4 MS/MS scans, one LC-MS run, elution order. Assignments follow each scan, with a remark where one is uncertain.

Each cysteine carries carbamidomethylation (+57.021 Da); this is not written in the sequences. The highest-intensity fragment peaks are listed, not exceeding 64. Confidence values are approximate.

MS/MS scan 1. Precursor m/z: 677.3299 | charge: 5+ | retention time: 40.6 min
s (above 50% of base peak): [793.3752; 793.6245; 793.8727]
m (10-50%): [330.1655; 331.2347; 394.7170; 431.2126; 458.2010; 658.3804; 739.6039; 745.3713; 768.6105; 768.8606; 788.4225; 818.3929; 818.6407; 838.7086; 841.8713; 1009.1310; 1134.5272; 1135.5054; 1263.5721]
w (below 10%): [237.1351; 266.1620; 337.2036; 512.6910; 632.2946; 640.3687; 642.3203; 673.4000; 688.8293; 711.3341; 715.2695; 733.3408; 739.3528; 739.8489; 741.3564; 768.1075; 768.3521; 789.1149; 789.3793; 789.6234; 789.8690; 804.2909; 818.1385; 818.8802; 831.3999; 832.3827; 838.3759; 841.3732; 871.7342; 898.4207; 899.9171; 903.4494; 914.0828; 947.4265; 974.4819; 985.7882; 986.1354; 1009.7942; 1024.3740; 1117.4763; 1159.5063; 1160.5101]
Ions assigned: y(3)+ = 331.2347, y(6)+ = 673.4000, y(6)++ = 337.2036, y(7)+ = 788.4225, y(7)++ = 394.7170, y(8)+ = 903.4494, y(9)+ = 974.4819, y(10)+ = 1134.5272, y(11)+ = 1263.5721, y(11)++ = 632.2946, y(12)++ = 688.8293, y(13)++ = 745.3713, y(15)++ = 831.3999, y(16)++ = 899.9171, y(21)+++ = 838.3759, y(23)+++ = 914.0828, y(10)-NH3+ = 1117.4763, y(14)-H2O++ = 793.8727, internal-TDL = 330.1655, internal-TDLT = 431.2126, internal-ADDR = 458.2010, y(21)+++ isotope = 838.7086
Suggested sequence: LVTDLTKVHKECCHGDLLECADDRADLAK
ID confidence: 0.90
Modifications: only the fixed ones
Chemical formula: C140H232N42O49S3
Precursor mass error: +0.5 ppm
Species: Bos taurus
Order taken from the database: L1-T6, K7-V8, H9-C13, G15-D16, R24-D26, L27-K29

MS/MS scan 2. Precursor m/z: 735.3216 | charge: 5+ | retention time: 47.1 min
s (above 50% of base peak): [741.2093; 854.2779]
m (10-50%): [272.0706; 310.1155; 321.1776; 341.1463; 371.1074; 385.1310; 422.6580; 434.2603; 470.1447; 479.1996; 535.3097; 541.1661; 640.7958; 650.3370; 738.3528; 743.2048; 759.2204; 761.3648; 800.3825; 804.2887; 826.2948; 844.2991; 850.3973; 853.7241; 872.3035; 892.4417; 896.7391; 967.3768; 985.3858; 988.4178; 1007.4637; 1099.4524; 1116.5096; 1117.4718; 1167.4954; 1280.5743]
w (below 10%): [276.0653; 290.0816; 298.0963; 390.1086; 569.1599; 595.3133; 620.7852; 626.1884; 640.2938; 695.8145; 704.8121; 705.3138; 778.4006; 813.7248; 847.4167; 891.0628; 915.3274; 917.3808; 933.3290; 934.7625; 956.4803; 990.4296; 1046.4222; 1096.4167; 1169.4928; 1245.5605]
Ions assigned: y(3)+ = 321.1776, y(4)+ = 434.2603, y(5)+ = 535.3097, y(6)+ = 650.3370, y(7)+ = 778.4006, y(8)+ = 892.4417, y(9)+ = 1007.4637, y(10)+ = 1167.4954, y(11)+ = 1280.5743, y(11)++ = 640.7958, y(19)+++ = 738.3528, y(21)+++ = 800.3825, y(22)+++ = 853.7241, y(23)+++ = 896.7391, b(2)+ = 290.0816, b(6)+ = 759.2204, b(7)+ = 872.3035, b(8)+ = 985.3858, y(7)-NH3+ = 761.3648, y(9)-NH3+ = 990.4296, b(2)-H2O+ = 272.0706, b(4)-H2O+ = 569.1599, b(5)-H2O+ = 626.1884, b(6)-H2O+ = 741.2093, b(6)-H2O++ = 371.1074, b(8)-H2O+ = 967.3768, b(9)-H2O+ = 1096.4167, internal-CD = 276.0653, internal-CH = 298.0963, internal-HGD = 310.1155, internal-CDN = 390.1086, internal-CHGD = 470.1447
Suggested sequence: ECCHGDLLECADDRADLAKYICDNQDTISSK
ID confidence: 0.99
Modifications: only the fixed ones
Chemical formula: C147H234N44O58S4
Precursor mass error: +3.3 ppm
Species: Bos taurus
Order taken from the database: E1-C2, C3-D6, A11-D12, D13-Y20, S29-K31

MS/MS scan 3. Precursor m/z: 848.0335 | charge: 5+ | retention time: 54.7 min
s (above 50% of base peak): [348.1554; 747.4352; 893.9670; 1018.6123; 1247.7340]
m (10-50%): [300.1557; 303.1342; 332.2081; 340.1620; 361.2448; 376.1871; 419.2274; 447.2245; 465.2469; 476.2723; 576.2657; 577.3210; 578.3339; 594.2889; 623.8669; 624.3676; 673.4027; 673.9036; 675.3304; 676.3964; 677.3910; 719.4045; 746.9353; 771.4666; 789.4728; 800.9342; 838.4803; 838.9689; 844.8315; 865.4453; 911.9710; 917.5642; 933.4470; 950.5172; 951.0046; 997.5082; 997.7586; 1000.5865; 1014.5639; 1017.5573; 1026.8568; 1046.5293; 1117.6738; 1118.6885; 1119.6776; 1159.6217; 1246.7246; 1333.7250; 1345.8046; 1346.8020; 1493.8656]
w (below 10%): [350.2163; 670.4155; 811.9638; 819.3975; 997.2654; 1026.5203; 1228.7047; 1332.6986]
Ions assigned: y(12)++ = 719.4045, y(13)++ = 800.9342, y(14)++ = 865.4453, y(15)++ = 893.9670, y(16)++ = 950.5172, y(17)++ = 1014.5639, y(25)+++ = 1026.5203, b(3)+ = 350.2163, b(4)+ = 465.2469, b(5)+ = 594.2889, b(7)+ = 819.3975, b(8)+ = 933.4470, b(9)+ = 1046.5293, b(10)+ = 1159.6217, y(4)-H2O+ = 577.3210, y(5)-H2O+ = 676.3964, y(6)-H2O+ = 789.4728, b(3)-H2O+ = 332.2081, internal-LGE = 300.1557, internal-PQN = 340.1620, y(25)+++ isotope = 1026.8568
Suggested sequence: HLVDEPQNLIKQNCDQFEKLGEYGFQNALIVRYTR
ID confidence: 0.90
Modifications: only the fixed ones
Chemical formula: C188H291N53O57S
Precursor mass error: +2.1 ppm
Species: Bos taurus
Order taken from the database: H1-V3, P6-Q7, K11-E18, G24-R35

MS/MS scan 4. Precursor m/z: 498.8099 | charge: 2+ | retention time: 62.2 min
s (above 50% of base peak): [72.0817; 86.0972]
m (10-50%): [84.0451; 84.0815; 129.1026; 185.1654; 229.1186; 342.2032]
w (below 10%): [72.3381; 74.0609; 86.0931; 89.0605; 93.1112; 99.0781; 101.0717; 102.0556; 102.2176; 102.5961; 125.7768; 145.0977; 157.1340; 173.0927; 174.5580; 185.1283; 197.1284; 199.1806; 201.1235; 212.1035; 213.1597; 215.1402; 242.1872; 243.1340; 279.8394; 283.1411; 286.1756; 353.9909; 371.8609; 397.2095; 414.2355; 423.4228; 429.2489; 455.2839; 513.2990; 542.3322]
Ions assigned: nothing assigned
Suggested sequence: unidentified

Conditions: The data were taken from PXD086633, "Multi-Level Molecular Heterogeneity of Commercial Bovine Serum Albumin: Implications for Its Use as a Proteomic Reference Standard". Species: Bos taurus. Recorded for this sample: material: commercial serum albumin preparation; commercial source: VWR; extract: reduced, carbamidomethylated, trypsin digest. Digestion was done with trypsin. The fragmentation method was HCD, and the measurements were made on Q Exactive.